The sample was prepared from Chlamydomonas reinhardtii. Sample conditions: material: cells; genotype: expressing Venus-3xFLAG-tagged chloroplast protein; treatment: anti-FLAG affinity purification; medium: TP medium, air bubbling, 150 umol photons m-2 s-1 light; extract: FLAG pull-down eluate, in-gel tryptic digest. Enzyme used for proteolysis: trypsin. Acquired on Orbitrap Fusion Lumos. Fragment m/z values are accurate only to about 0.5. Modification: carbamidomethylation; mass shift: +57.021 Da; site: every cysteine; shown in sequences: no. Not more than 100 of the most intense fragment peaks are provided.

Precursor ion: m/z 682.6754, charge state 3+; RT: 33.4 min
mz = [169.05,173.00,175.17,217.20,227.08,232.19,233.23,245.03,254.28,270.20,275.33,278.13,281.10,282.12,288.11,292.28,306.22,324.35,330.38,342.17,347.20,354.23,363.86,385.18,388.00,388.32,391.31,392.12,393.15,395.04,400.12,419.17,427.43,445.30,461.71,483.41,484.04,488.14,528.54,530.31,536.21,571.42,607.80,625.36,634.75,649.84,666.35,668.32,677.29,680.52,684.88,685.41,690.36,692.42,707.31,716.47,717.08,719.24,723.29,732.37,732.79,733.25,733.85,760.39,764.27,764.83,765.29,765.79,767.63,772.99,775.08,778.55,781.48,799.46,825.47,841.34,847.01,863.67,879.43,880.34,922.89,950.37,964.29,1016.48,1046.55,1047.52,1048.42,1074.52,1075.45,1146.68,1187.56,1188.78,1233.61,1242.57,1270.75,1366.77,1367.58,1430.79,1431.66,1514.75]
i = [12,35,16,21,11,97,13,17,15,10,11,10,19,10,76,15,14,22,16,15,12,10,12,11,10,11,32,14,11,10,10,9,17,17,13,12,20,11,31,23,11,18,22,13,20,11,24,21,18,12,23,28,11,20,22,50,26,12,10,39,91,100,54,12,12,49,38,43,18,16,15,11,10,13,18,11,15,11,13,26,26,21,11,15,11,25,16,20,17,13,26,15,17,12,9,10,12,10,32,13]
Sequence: SSMIVPPM[+15.9949]IGHTIGVYN[+0.9840]GR, 0.95
Mods: oxidation on M8 and deamidation on N17; Calculated monoisotopic mass: 2045.0074 Da; Precursor mass error: -1.5 ppm; Cleavages seen: 11 of 18; From protein: Small ribosomal subunit protein uS19c (rps19, P59776); Position in protein: 37-55; Measured neutral mass: 2045.004 Da; Order not shown by the fragments: S1-M3, P7-M8, G10-H11, T12-I13, V15-Y16, G18-R19
Explained peaks: {"175.17": "y_1 or b_2", "232.19": "y_2", "278.13": "a_3", "288.11": "b_3-H2O", "306.22": "b_3", "347.20": "y_3", "419.17": "b_4", "666.35": "y_6", "716.47": "y_13++", "719.24": "b_14++", "764.83": "y_14++", "841.34": "b_8-H2O or b_16-H2O++", "880.34": "y_8", "1074.52": "y_10", "1075.45": "y_10 iso1", "1187.56": "y_11", "1431.66": "y_13"}